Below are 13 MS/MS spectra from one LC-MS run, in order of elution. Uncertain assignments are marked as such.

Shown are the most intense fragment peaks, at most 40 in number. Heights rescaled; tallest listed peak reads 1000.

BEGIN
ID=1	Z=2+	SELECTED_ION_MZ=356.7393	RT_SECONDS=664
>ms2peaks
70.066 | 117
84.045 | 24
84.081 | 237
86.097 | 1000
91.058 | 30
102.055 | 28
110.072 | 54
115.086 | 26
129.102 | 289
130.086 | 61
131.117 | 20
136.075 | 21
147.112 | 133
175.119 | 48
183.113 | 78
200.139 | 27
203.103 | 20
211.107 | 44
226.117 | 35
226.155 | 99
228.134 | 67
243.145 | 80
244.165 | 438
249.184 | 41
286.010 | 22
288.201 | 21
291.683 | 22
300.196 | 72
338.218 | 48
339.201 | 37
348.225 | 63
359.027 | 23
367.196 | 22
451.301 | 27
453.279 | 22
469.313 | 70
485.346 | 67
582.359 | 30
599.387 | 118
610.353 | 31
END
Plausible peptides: not identified
Observed mass: 711.464 Da

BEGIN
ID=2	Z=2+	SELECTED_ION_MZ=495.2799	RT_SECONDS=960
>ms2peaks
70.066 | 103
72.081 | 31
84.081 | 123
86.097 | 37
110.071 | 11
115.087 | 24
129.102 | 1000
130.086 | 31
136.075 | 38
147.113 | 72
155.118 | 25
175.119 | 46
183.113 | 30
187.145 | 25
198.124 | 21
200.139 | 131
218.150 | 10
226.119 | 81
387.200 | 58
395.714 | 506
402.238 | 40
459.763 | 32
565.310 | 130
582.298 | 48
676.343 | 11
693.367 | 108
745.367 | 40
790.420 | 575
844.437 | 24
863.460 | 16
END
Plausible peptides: {"AKPQYNLR": "high, 95%"}
PTMs: none
Molecular formula: C44H72N14O12
Backbone bonds with an ion: 5 of 7
Observed mass: 988.545 Da
Order not fixed by the main ion series: Y5-L7
Peak identities: 70.066: imm(P); 84.081: imm(K-NH3); 86.097: imm(L/I); 136.075: imm(Y); 175.119: y(1); 183.113: b(2)-NH3; 198.124: internal PQ-CO; 200.139: b(2); 226.119: internal PQ; 387.200: y(6)-NH3(2+); 395.714: y(6)(2+); 459.763: y(7)(2+); 565.310: y(4); 676.343: y(5)-NH3; 693.367: y(5); 790.420: y(6)

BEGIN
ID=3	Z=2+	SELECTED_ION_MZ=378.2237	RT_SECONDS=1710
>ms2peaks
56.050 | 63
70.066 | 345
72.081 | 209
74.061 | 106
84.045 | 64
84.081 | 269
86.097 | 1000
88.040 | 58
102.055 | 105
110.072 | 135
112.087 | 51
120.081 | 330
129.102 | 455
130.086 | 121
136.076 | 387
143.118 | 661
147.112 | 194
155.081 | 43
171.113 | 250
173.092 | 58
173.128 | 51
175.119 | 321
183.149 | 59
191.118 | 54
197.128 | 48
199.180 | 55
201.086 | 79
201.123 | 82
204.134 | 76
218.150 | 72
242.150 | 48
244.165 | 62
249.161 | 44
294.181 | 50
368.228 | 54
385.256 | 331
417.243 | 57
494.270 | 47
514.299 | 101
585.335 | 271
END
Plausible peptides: {"GLAEPIR": "low, 55%", "other": "low, 45%"}
Observed mass: 754.433 Da
Peak identities: 70.066: imm(P); 84.045: imm(E-H2O); 86.097: imm(L/I); 102.055: imm(E); 112.087: imm(R-NH3); 143.118: a(2); 171.113: b(2); 173.092: internal AE-CO; 175.119: y(1); 201.086: internal AE; 242.150: b(3); 368.228: y(3)-NH3; 385.256: y(3); 514.299: y(4); 585.335: y(5)

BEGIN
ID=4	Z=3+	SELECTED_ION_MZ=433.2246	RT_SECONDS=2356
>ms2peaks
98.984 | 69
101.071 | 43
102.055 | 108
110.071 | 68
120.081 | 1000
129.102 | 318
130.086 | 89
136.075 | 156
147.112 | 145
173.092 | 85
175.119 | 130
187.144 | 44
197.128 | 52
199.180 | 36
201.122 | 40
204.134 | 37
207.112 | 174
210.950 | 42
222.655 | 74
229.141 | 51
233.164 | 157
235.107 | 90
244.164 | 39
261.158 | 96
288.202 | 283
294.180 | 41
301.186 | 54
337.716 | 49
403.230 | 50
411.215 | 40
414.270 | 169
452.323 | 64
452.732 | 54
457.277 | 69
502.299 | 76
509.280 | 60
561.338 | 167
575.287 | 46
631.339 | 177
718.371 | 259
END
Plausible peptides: not identified
Observed mass: 1296.652 Da

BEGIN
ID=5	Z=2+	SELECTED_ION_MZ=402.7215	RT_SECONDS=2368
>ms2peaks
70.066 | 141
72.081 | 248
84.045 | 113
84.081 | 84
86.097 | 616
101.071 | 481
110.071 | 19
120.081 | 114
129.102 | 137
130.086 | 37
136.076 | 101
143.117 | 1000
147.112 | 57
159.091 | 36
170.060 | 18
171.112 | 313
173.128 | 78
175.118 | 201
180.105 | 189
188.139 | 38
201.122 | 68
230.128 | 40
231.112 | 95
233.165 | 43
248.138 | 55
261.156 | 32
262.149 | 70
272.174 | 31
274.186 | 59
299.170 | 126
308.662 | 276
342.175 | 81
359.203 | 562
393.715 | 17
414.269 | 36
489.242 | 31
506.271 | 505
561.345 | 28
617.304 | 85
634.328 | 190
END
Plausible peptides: unassigned
Observed mass: 803.428 Da

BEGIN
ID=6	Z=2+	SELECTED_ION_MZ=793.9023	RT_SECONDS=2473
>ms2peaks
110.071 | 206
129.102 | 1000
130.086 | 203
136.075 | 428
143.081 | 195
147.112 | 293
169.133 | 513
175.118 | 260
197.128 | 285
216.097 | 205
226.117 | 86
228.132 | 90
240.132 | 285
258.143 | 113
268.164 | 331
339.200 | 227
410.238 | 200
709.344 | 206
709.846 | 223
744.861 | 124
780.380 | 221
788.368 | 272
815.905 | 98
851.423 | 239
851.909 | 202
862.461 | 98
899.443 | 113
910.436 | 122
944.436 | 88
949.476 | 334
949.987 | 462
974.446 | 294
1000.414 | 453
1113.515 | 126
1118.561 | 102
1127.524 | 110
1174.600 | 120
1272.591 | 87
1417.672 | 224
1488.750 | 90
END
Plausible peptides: none found
Observed mass: 1585.790 Da

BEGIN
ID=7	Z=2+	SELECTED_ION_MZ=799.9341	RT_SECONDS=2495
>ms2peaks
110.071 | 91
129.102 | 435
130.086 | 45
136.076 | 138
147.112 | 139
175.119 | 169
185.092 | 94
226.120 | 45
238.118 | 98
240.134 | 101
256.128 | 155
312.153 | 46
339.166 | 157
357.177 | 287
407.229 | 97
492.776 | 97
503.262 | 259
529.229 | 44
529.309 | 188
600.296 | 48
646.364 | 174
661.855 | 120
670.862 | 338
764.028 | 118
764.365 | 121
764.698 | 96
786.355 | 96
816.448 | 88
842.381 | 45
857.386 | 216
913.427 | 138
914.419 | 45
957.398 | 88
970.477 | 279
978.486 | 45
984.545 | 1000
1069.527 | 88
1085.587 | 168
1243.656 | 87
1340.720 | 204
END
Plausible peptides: unassigned
Observed mass: 1597.854 Da

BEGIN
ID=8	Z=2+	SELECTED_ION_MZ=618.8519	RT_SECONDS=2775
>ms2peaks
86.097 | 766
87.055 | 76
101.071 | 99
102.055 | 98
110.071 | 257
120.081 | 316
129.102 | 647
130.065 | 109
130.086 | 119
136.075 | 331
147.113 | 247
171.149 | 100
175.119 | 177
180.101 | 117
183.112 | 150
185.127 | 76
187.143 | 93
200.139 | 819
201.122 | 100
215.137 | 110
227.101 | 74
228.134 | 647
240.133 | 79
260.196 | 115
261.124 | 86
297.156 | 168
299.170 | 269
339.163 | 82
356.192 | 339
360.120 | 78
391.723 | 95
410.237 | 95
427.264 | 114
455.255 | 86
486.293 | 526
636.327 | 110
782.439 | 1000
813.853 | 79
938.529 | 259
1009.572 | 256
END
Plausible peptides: {"NINLENVVPPK": "very low, 30%", "other": "moderate, 70%"}
Observed mass: 1235.689 Da
Peak identities: 86.097: imm(L/I); 87.055: a(1); 102.055: imm(E); 129.102: y(1)-H2O; 130.086: y(1)-NH3; 147.113: y(1); 200.139: a(2); 228.134: b(2); 391.723: y(7)(2+); 410.237: internal NVVP; 782.439: y(7); 1009.572: y(9)

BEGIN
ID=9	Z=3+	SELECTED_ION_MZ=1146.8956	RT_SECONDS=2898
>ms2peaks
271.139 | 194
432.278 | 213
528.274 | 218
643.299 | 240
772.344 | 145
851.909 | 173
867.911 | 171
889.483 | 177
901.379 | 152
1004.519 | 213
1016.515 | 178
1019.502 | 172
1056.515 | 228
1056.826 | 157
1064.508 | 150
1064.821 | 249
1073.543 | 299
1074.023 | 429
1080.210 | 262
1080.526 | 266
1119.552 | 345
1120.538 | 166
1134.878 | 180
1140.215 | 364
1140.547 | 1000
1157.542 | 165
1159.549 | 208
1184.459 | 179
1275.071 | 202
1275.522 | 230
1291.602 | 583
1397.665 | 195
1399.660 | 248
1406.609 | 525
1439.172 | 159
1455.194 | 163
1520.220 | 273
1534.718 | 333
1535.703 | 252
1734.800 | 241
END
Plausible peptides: unassigned
Observed mass: 3437.665 Da

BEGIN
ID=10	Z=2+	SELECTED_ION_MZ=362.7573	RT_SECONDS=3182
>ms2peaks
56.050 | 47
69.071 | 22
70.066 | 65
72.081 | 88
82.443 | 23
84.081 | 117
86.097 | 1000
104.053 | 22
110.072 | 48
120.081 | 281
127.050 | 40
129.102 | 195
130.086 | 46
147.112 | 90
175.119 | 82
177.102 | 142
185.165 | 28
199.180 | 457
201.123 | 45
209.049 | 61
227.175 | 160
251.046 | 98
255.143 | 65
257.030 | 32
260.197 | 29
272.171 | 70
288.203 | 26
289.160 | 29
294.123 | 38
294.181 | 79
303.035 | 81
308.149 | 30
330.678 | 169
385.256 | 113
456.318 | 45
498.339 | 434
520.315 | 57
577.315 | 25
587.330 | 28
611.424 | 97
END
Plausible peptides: none found
Observed mass: 723.500 Da

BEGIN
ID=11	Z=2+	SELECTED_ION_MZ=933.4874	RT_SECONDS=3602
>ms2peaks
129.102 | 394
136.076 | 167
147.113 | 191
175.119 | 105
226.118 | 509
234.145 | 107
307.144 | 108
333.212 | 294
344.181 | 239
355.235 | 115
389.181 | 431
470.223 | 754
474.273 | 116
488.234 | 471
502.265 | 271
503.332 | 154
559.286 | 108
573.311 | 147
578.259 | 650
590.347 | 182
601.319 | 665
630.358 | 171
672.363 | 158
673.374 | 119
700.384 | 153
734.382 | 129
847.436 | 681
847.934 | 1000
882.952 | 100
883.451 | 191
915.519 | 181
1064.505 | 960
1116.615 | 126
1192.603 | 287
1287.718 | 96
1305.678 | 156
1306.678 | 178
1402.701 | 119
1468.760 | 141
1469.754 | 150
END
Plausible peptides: no confident match
Observed mass: 1864.960 Da

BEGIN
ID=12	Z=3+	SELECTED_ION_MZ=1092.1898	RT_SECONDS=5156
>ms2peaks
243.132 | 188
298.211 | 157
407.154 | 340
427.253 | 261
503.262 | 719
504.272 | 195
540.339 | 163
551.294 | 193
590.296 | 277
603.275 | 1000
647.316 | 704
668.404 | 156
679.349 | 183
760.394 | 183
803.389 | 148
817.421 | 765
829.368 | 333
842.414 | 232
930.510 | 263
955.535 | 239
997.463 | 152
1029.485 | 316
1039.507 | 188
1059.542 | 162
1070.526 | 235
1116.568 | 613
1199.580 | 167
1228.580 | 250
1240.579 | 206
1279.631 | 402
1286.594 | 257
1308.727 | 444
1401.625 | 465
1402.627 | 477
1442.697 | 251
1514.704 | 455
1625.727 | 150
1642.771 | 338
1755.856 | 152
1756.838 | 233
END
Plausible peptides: unassigned
Observed mass: 3273.548 Da
Seems to contain ions of: ALLELQLDSEDLYQTFQR, charge 2, m/z 1091.56; its peaks: 298.211: b(3); 427.253: b(4); 540.339: b(5); 551.294: y(4); 679.349: y(5); 842.414: y(6); 1070.526: y(8); 1286.594: y(10); 1401.625: y(11); 1514.704: y(12); 1642.771: y(13); 1755.856: y(14)

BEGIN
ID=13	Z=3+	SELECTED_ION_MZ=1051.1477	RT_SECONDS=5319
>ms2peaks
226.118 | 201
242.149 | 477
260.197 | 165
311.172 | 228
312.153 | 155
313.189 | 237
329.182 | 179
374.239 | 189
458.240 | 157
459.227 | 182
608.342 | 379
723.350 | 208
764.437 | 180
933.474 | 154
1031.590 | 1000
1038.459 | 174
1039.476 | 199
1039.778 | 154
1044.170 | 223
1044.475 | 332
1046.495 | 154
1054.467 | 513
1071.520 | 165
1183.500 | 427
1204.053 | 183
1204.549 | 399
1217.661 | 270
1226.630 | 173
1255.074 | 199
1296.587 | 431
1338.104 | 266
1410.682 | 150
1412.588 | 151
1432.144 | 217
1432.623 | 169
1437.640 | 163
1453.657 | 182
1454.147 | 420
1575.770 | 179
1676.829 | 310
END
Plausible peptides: unidentified
Observed mass: 3150.421 Da

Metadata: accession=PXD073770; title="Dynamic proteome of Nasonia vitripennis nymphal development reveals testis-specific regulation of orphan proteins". The sample is from Nasonia vitripennis. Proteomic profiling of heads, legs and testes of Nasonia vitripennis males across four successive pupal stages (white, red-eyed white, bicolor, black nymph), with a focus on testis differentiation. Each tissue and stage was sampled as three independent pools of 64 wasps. Enzyme used for proteolysis: trypsin. Acquisition instrument: Q Exactive HF.